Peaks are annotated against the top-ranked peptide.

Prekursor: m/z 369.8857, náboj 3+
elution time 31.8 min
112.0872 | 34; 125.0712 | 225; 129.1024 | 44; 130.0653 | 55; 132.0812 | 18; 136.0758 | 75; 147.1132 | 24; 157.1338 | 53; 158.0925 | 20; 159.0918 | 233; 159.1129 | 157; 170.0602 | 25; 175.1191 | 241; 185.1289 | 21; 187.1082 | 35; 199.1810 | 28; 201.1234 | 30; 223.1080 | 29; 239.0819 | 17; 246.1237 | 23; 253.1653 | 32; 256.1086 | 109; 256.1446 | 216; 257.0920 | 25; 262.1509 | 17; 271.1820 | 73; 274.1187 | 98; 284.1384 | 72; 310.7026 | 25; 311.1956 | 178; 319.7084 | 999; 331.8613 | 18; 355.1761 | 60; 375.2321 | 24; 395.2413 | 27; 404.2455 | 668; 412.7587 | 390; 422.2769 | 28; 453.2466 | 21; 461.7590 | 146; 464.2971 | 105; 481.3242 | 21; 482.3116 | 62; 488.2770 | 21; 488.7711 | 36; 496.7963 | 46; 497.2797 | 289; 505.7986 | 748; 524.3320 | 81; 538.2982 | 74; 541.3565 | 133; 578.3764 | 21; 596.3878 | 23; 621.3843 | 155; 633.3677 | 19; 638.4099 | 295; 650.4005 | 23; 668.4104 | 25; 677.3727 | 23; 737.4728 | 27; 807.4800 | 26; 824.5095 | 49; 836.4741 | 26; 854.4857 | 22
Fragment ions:
| m/z | ion |
|---|---|
| 175.1191 | y1 +R |
| 541.3565 | y4 +PLR |
| 271.1820 | y4^2 |
| 638.4099 | y5 +P |
| 319.7084 | y5^2 |
| 737.4728 | y6 +V |
| 824.5095 | y7 +S |
| 412.7587 | y7^2 |
| 505.7986 | y8^2 +W |
| 284.1384 | b2 +PW |
| 158.0925 | y1-NH3 |
| 524.3320 | y4-NH3 |
| 621.3843 | y5-NH3 |
| 311.1956 | y5-NH3^2 |
| 807.4800 | y7-NH3 |
| 404.2455 | y7-NH3^2 |
| 496.7963 | y8-H2O^2 |
| 497.2797 | y8-NH3^2 |
| 256.1446 | a2 |
| 159.1129 | SV-CO internal |
| 187.1082 | SV internal |
| 246.1237 | WS-CO internal |
| 256.1086 | WS-H2O internal |
| 274.1187 | WS internal |
| 464.2971 | PPLR internal |
| 112.0872 | immonium R-NH3 |
| 159.0918 | immonium W |
Best candidate: PWSVPPLRR (confidence 0.99)
Calculated monoisotopic mass: 1106.6349 Da; Precursor mass error: +0.3 ppm; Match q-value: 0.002; Measured neutral mass: 1106.635 Da

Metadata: Mass spectrometer: Orbitrap Fusion ETD. Fragmentation method: HCD. Sample: chemically synthesised peptides.